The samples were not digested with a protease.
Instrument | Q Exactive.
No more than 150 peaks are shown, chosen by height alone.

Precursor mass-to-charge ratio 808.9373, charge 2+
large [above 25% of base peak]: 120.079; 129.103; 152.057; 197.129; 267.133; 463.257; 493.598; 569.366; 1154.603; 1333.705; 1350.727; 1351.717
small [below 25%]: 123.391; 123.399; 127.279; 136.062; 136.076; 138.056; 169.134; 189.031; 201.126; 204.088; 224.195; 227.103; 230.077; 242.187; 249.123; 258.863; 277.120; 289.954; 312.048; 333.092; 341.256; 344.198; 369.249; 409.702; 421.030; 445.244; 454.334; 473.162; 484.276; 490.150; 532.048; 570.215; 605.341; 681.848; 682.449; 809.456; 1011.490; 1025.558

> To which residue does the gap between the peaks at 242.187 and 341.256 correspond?
Peak-to-peak difference 99.069; matches valine (V), residue mass 99.068.

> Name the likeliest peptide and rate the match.
IKVLDINDNEPVFT - almost certain, 99%

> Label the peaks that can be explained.
120.079: imm F | 169.134: int PV-CO | 197.129: int PV | 227.103: int EP | 230.077: int ND | 242.187: b2 | 249.123: y2-H2O | 267.133: y2 | 341.256: b3 | 344.198: int PVF | 445.244: y4-H2O | 454.334: b4 | 463.257: y4 | 473.162: int NDNE | 569.366: b5 | 682.449: b6 | 1025.558: b9 | 1154.603: b10 | 1333.705: b12-NH3 | 1350.727: b12

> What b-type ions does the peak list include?
b2, b3, b4, b5, b6, b9, b10 and b12.

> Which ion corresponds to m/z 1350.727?
It is b12 at m/z 1350.727: the first 12 residues (IKVLDINDNEPV), charge 1+.

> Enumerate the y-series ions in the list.
y2 and y4.